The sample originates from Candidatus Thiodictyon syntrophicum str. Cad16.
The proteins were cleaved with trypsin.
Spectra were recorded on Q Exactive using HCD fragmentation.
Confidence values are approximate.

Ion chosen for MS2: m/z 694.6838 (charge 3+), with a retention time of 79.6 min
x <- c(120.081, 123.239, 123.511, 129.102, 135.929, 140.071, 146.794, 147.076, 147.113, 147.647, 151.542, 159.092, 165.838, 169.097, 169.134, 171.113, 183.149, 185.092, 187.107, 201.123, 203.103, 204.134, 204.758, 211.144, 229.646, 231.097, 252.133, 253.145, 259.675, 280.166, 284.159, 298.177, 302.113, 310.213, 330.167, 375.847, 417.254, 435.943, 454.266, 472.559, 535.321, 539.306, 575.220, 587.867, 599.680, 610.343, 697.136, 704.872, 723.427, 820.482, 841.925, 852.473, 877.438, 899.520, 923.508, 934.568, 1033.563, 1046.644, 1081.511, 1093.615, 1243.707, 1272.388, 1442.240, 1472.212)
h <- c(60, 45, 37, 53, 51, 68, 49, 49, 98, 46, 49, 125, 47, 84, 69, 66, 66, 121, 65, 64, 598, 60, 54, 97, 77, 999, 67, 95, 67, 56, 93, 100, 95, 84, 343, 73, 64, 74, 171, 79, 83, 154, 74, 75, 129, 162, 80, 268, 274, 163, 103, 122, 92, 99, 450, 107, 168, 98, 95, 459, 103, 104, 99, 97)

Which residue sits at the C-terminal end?
R = arginine.

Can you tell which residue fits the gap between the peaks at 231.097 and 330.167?
A difference of 99.070 is observed; it matches valine (V), residue mass 99.068.

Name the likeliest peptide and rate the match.
TEVAASDWEGLAELAHQVR (prob. 0.99)

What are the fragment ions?
539.306 [y4], 610.343 [y5], 723.427 [y6], 852.473 [y7], 923.508 [y8], 1093.615 [y10], 704.872 [y12(2+)], 231.097 [b2], 330.167 [b3], 203.103 [a2], 171.113 [int VA], 302.113 [int DW], 159.092 [imm(W)]

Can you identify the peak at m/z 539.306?
Peak m/z 539.306 -> y4: the last 4 residues (HQVR), charge 1+.

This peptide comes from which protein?
Phosphorelay protein (THSYN_19650, A0A2K8UBX9), residues 51 to 69.